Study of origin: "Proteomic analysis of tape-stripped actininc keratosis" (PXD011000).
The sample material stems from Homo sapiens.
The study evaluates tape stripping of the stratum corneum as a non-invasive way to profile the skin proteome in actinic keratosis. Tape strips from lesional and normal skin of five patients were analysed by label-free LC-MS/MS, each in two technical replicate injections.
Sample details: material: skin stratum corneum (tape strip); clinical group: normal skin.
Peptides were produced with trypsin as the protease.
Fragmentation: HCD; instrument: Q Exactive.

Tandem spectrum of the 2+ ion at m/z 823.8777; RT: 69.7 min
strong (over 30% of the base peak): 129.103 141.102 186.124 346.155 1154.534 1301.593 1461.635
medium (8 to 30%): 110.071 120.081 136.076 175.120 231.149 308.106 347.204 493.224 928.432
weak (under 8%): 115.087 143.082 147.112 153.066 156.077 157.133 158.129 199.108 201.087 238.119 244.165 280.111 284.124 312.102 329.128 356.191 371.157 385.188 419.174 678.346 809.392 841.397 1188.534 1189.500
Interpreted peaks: 175.120 y(1), 347.204 y(3), 678.346 y(6), 928.432 y(8), 1154.534 y(10), 1301.593 y(11), 1461.635 y(12), 186.124 b(1), 346.155 b(2), 493.224 b(3), 329.128 b(2)-NH3, 158.129 a(1), 201.087 EA internal, 280.111 C(cam)F-CO internal, 308.106 C(cam)F internal, 120.081 imm. F, 136.076 imm. Y
Candidates:
  (cam)-KC(cam)FPESYTTEATR: 80%
  K(cam)C(cam)FPESYTTEATR: 10%
Taxon: Homo sapiens